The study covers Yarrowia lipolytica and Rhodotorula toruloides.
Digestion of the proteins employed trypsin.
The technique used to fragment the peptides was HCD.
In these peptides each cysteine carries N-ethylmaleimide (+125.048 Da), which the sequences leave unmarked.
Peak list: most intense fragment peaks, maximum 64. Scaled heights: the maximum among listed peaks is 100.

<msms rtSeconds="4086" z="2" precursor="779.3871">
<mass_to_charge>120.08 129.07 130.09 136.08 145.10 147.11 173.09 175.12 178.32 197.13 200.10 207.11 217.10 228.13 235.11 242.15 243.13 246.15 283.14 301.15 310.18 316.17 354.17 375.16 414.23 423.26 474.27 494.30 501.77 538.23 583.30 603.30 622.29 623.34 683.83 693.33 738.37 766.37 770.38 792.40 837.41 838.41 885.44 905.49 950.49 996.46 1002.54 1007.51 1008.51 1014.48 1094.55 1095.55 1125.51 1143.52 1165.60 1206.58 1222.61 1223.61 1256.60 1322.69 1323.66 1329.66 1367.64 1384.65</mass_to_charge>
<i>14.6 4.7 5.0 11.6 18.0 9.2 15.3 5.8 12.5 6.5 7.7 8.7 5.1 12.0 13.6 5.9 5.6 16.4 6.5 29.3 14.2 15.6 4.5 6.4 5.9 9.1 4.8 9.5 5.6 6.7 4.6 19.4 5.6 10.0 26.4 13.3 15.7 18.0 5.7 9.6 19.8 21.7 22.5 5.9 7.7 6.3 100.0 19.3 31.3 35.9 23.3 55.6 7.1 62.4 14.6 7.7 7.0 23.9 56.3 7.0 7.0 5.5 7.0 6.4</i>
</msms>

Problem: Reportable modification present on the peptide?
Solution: Nope.

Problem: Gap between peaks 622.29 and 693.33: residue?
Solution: The peaks are 71.04 apart, matching alanine (A) with residue mass 71.04.

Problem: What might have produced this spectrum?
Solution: FSGTYPIVAWSSSR
Probability: 0.99
Other possibilities: none

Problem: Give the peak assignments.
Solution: immonium F (120.08), immonium Y (136.08), y1 (175.12), a2 (207.11), b2-H2O (217.10), b2 (235.11), b4-H2O (375.16), y9++ (501.77), b5-H2O (538.23), y10++ (583.30), y5 (622.29), y6 (693.33), b7 (766.37), prec-H2O++ (770.38), y7 (792.40), y8 (905.49), y9 (1002.54), y10 (1165.60), y12 (1323.66)

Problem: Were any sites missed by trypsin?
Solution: No, none.

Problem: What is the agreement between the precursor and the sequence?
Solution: The calculated m/z comes out at 779.3884, for an error of -1.7 ppm.

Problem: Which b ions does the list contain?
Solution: b2 and b7.

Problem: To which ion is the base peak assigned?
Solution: At m/z 1002.54 the ion is y9, which denotes the last 9 residues (PIVAWSSSR), charge 1+.